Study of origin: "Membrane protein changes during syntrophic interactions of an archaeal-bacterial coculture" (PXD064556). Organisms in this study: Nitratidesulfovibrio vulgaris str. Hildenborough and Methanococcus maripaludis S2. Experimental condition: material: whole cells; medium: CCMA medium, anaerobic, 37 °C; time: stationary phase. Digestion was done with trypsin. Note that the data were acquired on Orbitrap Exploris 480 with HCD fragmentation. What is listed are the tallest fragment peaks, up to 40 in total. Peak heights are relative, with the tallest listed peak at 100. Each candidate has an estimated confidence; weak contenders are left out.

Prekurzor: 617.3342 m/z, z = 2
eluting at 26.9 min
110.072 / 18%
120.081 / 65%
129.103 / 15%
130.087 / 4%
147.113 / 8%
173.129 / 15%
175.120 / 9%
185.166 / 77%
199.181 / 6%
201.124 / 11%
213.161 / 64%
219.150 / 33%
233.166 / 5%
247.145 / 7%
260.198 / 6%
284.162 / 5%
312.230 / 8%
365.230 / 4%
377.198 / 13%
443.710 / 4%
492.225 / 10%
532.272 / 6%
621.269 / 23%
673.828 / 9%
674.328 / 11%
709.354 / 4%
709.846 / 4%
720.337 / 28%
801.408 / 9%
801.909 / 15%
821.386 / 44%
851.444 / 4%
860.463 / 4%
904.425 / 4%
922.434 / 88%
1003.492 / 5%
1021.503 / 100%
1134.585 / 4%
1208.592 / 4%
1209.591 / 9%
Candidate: VIVTTVEDAMR
Probability correct: 0.99
Modified residues: none | Elemental formula: C52H92N14O18S | Calculated monoisotopic mass: 1232.6435 Da | Error: +8.4 ppm | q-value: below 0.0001 | Source protein: 2-amino-3,7-dideoxy-D-threo-hept-6-ulosonate synthase (aroA', Q6LZE3) | Residues: 100-110 | Species: Methanococcus maripaludis | Neutral mass: 1232.654 Da | Order taken from the database: A9-M10
Matched peaks:
173.129,VT-CO internal
175.120,y1
185.166,a2
201.124,VT internal
213.161,b2
312.230,b3
377.198,y3
492.225,y4
621.269,y5
720.337,y6
821.386,y7
904.425,y8-H2O
922.434,y8
1003.492,y9-H2O
1021.503,y9
1134.585,y10